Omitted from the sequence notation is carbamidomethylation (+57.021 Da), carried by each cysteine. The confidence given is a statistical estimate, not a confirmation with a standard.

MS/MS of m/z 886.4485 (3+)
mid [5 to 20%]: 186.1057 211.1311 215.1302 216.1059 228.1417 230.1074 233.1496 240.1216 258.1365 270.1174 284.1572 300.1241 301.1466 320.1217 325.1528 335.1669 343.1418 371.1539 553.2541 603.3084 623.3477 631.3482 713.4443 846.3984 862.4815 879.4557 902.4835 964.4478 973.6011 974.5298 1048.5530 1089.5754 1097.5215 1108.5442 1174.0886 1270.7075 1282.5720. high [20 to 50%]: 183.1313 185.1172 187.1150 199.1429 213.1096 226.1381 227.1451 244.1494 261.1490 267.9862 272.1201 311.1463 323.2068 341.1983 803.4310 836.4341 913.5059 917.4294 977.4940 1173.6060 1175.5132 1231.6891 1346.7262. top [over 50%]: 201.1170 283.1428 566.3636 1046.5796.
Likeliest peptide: YFPDGTVTW(ox)EVDGKPLTTGIETSK
Chance of being right: 0.30
Observed mass: 2656.324 Da
Peak identities: y8+ (836.4341), y10+ +PL (1046.5796), y12+ +GK (1231.6891), y13+ +D (1346.7262), y22++ (1174.0886), b20++ (1097.5215), b15-NH3++ (846.3984), a2+ (283.1428)

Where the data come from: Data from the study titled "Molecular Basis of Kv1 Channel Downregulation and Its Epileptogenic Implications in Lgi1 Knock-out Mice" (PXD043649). The biological material was derived from Mus musculus. Sample details: extract: anti-Kv1.2 immunoprecipitate (CHAPS-solubilised). Digestion enzyme: trypsin. Instrument for these spectra: Q Exactive.